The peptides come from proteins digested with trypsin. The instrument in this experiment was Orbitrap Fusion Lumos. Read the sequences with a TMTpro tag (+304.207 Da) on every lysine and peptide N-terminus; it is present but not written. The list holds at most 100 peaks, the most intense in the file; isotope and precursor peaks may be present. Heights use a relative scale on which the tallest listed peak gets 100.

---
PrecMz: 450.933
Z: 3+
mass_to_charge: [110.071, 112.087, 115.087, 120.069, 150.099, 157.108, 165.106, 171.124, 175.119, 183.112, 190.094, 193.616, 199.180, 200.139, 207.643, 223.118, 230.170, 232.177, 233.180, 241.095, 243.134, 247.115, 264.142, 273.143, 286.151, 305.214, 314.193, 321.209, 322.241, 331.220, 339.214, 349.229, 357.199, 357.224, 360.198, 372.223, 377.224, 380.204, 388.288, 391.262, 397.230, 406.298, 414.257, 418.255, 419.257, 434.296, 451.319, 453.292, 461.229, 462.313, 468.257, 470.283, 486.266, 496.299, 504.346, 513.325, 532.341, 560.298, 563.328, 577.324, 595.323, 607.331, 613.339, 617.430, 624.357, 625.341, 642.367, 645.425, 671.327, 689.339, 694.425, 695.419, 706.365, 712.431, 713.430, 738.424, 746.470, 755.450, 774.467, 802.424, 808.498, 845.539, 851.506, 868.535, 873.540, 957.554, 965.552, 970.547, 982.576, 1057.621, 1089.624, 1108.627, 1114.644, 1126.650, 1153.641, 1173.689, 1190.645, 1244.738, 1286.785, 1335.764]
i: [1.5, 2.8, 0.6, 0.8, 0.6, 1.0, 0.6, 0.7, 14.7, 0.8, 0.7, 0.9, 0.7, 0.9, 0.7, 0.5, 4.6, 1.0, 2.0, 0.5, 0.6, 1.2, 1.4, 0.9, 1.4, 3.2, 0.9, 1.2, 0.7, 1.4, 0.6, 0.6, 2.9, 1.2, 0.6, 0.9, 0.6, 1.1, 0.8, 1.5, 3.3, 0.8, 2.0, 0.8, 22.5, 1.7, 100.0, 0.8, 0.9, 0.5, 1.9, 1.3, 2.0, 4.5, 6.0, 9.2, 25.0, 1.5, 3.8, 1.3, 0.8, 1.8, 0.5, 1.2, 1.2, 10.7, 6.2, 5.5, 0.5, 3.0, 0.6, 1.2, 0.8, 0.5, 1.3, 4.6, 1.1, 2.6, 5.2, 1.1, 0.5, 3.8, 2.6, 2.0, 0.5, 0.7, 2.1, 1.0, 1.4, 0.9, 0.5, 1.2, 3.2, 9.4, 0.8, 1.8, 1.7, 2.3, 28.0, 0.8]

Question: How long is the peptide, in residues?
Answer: The peptide is 8 residues long.

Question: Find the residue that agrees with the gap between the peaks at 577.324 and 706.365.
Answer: The gap amounts to 129.041; the matching residue is glutamate (E) at residue mass 129.043.

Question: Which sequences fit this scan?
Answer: NLIEVM[Oxidation]RR (prob. 99%)

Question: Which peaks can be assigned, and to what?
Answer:
- immonium R-17, 112.087
- y1-18, 157.108
- y1, 175.119
- intact tag, 305.214
- y2-17, 314.193
- y2, 331.220
- a1, 391.262
- y3-64, 414.257
- b1, 419.257
- y3-17, 461.229
- a2, 504.346
- y4-64, 513.325
- b2, 532.341
- y4-17, 560.298
- y4, 577.324
- a3, 617.430
- y5-64, 642.367
- b3, 645.425
- y5-17, 689.339
- y5, 706.365
- a4, 746.470
- y6-64, 755.450
- b4, 774.467
- y6-17, 802.424
- a5, 845.539
- y7-64, 868.535
- b5, 873.540

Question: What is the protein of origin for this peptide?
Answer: Sorting and assembly machinery component 50 homolog (Samm50, Q8BGH2), residues 75 to 82.

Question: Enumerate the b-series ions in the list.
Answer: b1, b2, b3, b4 and b5.

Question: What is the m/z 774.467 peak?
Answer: m/z 774.467 is due to b4, that is, the first 4 residues (NLIE), charge 1+.

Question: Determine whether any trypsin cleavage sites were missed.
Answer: 1, on the C-terminal side of R7.